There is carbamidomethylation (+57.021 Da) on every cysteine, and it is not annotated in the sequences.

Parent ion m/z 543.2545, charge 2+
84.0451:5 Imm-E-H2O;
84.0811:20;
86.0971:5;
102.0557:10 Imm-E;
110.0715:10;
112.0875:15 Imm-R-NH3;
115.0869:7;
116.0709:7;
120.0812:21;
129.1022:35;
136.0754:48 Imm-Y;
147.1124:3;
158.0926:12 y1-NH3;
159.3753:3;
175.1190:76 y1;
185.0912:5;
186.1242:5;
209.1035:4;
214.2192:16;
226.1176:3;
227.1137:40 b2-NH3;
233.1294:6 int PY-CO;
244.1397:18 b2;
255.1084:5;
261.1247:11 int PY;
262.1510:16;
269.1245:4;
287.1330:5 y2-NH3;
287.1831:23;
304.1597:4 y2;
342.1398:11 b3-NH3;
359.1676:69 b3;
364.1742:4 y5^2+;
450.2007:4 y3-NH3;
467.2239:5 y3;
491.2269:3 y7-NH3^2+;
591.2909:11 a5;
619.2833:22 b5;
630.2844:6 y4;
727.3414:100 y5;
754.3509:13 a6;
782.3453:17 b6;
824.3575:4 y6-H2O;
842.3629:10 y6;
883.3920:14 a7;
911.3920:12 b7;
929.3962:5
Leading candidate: SRDPYYER
Assignment confidence: fairly confident, 90%
PTMs: none
Chemical formula: C47H68N14O16
Monoisotopic mass: 1084.4938 Da
Intensity explained: 74%
Order not fixed by the main ion series: S1-R2

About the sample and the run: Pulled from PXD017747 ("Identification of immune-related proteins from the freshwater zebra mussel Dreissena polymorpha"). The sample was taken from Dreissena polymorpha. Proteins were subjected to digestion with trypsin. The instrument was Q Exactive HF.